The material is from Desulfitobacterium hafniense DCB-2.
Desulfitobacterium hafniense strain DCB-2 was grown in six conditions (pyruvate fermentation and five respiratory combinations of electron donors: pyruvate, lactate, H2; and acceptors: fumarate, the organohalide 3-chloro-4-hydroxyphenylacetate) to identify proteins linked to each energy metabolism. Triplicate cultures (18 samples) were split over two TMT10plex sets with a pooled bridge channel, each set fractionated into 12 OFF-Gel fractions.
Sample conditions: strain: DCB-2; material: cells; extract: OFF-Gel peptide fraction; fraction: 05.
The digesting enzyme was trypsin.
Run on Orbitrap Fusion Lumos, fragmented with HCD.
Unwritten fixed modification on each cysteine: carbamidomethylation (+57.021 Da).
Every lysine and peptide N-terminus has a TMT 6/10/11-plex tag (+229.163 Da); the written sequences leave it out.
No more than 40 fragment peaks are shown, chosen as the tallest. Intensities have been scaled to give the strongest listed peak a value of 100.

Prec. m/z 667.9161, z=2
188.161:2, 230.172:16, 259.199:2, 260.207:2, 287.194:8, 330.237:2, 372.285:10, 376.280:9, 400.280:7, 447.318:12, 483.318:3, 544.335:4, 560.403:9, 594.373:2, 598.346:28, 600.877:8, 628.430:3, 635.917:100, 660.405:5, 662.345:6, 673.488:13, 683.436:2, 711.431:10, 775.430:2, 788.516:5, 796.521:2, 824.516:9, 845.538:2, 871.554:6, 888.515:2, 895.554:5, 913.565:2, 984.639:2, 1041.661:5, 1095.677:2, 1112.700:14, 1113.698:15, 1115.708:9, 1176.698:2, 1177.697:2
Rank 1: GLM[+15.9949]DIIAK
Chance of being right: 99%
Also possible: none in contention
Formula: C54[13C]8H109N11[15N]2O16S
Precursor error: +9.8 ppm
Bonds covered: 7 of 7
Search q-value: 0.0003
Residues whose order the peaks leave open: none
Annotated peaks: 376.28 (y1), 447.32 (y2), 560.40 (y3), 673.49 (y4), 788.52 (y5), 287.19 (b1), 400.28 (b2), 662.35 (b4), 775.43 (b5), 888.52 (b6), 871.55 (y6-CH4SO), 984.64 (y7-CH4SO), 483.32 (b3-CH4SO), 598.35 (b4-CH4SO), 711.43 (b5-CH4SO), 824.52 (b6-CH4SO), 895.55 (b7-CH4SO), 259.20 (a1), 372.29 (a2), 635.92 (p-CH4SO++), 230.17 (intact tag)